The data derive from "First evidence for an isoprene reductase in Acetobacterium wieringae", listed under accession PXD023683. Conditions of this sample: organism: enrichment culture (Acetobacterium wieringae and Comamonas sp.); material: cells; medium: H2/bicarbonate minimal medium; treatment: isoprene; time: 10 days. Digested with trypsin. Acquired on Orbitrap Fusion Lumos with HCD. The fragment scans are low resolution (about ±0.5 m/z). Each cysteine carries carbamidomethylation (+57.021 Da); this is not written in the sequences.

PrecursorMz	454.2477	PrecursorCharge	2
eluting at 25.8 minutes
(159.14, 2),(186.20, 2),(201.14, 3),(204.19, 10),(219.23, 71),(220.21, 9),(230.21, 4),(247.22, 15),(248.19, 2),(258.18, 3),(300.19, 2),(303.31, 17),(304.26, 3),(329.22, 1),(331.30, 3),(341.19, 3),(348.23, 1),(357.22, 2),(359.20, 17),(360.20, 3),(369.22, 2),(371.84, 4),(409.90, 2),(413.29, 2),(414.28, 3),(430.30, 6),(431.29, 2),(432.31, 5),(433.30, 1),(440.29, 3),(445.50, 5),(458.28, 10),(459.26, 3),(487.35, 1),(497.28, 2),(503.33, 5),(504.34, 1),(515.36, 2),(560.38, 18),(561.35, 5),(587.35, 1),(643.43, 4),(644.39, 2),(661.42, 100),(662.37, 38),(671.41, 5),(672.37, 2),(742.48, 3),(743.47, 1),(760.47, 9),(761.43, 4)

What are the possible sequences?
FVTGAEVGK [0.99]

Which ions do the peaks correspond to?
661.42 y(7), 219.23 a(2), 662.37 y(7) 13C, 560.38 y(6), 303.31 y(3), 247.22 b(2), 458.28 b(5)-H2O, 204.19 y(2), 760.47 y(8), 561.35 y(6) 13C, 503.33 y(5), 432.31 y(4), 761.43 b(8), 643.43 y(7)-H2O, 742.48 y(8)-H2O, 414.28 y(4)-H2O, 459.26 b(5)-H2O 13C, 504.34 y(5) 13C, 433.30 y(4) 13C, 587.35 b(6)-H2O

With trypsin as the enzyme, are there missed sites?
No missed sites.